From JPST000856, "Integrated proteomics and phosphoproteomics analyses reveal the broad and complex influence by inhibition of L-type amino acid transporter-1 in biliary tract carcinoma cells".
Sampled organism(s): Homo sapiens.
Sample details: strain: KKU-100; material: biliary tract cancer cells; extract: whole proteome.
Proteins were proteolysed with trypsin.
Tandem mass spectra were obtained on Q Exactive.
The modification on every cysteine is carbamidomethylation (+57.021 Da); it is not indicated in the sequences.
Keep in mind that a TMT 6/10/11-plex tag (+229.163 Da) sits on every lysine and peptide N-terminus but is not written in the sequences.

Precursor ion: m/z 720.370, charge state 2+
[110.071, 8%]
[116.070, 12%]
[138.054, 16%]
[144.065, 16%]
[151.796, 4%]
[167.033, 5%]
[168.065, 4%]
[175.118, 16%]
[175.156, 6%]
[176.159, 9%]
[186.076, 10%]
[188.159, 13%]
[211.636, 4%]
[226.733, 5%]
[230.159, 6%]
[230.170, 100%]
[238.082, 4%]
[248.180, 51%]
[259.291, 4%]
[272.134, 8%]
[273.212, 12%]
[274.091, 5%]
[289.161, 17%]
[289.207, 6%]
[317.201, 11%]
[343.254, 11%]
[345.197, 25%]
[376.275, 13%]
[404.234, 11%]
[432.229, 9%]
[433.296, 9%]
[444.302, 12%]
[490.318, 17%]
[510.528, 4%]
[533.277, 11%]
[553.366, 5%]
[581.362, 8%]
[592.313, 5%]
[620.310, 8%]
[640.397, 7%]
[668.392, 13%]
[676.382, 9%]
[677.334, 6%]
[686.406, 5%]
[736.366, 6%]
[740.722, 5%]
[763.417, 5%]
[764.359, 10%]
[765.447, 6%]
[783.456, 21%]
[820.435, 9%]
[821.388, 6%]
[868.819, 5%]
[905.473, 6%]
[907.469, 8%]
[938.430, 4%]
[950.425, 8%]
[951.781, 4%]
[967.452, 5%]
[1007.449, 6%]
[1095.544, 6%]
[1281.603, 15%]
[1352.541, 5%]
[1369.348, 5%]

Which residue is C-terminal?
K, that is, lysine.

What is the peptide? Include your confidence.
DSTSGSGEGGK (prob. 0.99)

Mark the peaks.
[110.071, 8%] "?"
[116.070, 12%] "?"
[138.054, 16%] "?"
[144.065, 16%] "?"
[151.796, 4%] "?"
[167.033, 5%] "?"
[168.065, 4%] "?"
[175.118, 16%] "?"
[175.156, 6%] "?"
[176.159, 9%] "?"
[186.076, 10%] "?"
[188.159, 13%] "?"
[211.636, 4%] "?"
[226.733, 5%] "?"
[230.159, 6%] "?"
[230.170, 100%] "intact tag"
[238.082, 4%] "?"
[248.180, 51%] "?"
[259.291, 4%] "?"
[272.134, 8%] "?"
[273.212, 12%] "?"
[274.091, 5%] "?"
[289.161, 17%] "?"
[289.207, 6%] "?"
[317.201, 11%] "a1"
[343.254, 11%] "?"
[345.197, 25%] "b1"
[376.275, 13%] "y1"
[404.234, 11%] "a2"
[432.229, 9%] "b2"
[433.296, 9%] "y2"
[444.302, 12%] "?"
[490.318, 17%] "y3"
[510.528, 4%] "?"
[533.277, 11%] "b3"
[553.366, 5%] "?"
[581.362, 8%] "?"
[592.313, 5%] "a4"
[620.310, 8%] "b4"
[640.397, 7%] "?"
[668.392, 13%] "?"
[676.382, 9%] "y5"
[677.334, 6%] "b5"
[686.406, 5%] "?"
[736.366, 6%] "a6"
[740.722, 5%] "?"
[763.417, 5%] "y6"
[764.359, 10%] "b6"
[765.447, 6%] "?"
[783.456, 21%] "?"
[820.435, 9%] "y7"
[821.388, 6%] "b7"
[868.819, 5%] "?"
[905.473, 6%] "?"
[907.469, 8%] "y8"
[938.430, 4%] "?"
[950.425, 8%] "b8"
[951.781, 4%] "?"
[967.452, 5%] "?"
[1007.449, 6%] "b9"
[1095.544, 6%] "y10"
[1281.603, 15%] "?"
[1352.541, 5%] "?"
[1369.348, 5%] "?"

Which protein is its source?
DnaJ homolog subfamily B member 14 (DNAJB14, Q8TBM8), residues 80 to 90.

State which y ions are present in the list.
y1, y2, y3, y5, y6, y7, y8 and y10.

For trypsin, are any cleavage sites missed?
No site was missed.